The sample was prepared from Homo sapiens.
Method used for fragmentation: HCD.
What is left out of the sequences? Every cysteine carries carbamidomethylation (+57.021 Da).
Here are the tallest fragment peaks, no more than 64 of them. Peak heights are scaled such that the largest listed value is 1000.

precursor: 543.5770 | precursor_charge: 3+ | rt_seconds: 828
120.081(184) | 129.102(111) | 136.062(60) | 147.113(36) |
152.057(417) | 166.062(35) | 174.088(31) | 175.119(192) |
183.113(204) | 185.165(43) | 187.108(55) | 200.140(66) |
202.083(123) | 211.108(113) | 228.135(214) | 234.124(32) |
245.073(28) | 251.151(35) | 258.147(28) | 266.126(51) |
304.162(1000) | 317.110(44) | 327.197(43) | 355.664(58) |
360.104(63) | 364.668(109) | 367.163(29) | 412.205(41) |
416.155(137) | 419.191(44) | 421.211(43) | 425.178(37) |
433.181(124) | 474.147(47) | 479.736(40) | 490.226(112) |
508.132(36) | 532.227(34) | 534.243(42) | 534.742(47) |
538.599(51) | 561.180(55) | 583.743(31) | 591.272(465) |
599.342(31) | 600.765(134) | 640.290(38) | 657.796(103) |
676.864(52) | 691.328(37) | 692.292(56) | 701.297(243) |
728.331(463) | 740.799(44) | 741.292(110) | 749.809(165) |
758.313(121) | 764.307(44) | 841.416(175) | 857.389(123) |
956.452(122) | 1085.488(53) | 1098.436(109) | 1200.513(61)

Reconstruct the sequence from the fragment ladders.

Precursor m/z = 543.5770, charge = 3+, neutral mass = 1627.709 Da.

Stepping through the y ions from the C-terminus, beginning from water plus a proton (19.018):
y1 175.119: +156.101 = R
y2 304.162: +129.043 = E
y3 419.191: +115.029 = perhaps D
y4 490.226: +71.035 = A
y5 591.272: +101.046 = T
y6 728.331: +137.059 = H
y7 841.416: +113.085 = L/I
y8 956.452: +115.036 = D
y9 1085.488: +129.036 = E
y10 1200.513: +115.025 = D
MH+ - last y ion: 428.20 = unidentified residues

Putting the steps together: (428.20 Da)DEDLHTA(115.029 Da)ER. This is not a full sequence. Each L may be isoleucine.

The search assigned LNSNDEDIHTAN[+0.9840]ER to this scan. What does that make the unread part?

Gap 428.20 -> LNSN (428.202)
Gap 115.029 -> N[+0.9840] (115.027)
Whole peptide: calculated 1627.707 Da, measured 1627.709.

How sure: confident, 99%
Ion assignments: y2 (304.162) | y5 (591.272) | y6 (728.331) | y12++ (701.297) | b2 (228.135) | y1 (175.119) | y7 (841.416) | y13-NH3++ (749.809) | y10++ (600.765) | int(NS) (202.083) | y8 (956.452) | y13++ (758.313) | b2-NH3 (211.108) | y4 (490.226) | y6++ (364.668) | a2 (200.140) | int(DED) (360.104) | y10 (1200.513) | y6-H2O++ (355.664) | y12-H2O++ (692.292) | y9 (1085.488) | int(NDED) (474.147) | y9-H2O++ iso1 (534.742) | y3 (419.191) | int(SND) (317.110) | y7++ (421.211) | y9-H2O++ (534.243) | y7-H2O++ (412.205) | int(HTAN[+0.9840]) (425.178) | int(IH) (251.151) | int(NS-CO) (174.088)